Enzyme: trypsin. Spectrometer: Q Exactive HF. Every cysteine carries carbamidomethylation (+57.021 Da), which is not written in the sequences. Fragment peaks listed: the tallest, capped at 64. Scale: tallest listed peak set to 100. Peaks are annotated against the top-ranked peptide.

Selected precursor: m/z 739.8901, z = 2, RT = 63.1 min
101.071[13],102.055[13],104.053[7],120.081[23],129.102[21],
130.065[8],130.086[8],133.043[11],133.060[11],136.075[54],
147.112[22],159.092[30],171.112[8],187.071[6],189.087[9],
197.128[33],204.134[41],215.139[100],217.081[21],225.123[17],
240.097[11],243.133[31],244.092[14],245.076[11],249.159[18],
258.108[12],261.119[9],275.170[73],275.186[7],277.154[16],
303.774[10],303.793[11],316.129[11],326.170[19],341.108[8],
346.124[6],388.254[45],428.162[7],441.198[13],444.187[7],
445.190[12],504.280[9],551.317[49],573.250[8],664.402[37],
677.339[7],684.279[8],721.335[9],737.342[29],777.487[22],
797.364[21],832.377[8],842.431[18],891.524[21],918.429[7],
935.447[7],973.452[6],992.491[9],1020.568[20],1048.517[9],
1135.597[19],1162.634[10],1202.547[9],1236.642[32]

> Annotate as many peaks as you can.
147.112: y1 +K
204.134: y2 +G
275.170: y3 +A
388.254: y4 +I
551.317: y5 +Y
664.402: y6 +L
777.487: y7 +L
891.524: y8 +N
1020.568: y9 +E
1135.597: y10 +D
1236.642: y11 +T
243.133: b2 +EL
129.102: y1-H2O
130.086: y1-NH3
225.123: b2-H2O
326.170: b3-H2O
441.198: b4-H2O
684.279: b6-H2O
797.364: b7-H2O
102.055: a1
215.139: a2
189.087: TD-CO internal
217.081: TD internal
244.092: EN internal
245.076: DE internal
249.159: LY-CO internal
277.154: LY internal
346.124: TDE internal
504.280: NLLY internal
136.075: imm(Y)

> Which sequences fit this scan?
ELTDENLLYIAGK
ID confidence: 99%
Other candidates: n/a

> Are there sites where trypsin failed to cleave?
There are none.

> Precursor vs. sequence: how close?
By calculation the m/z is 739.8905, which means an error of -0.5 ppm.

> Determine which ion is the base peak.
The m/z 215.139 peak is a2, meaning the first 2 residues (EL), charge 1+, minus CO.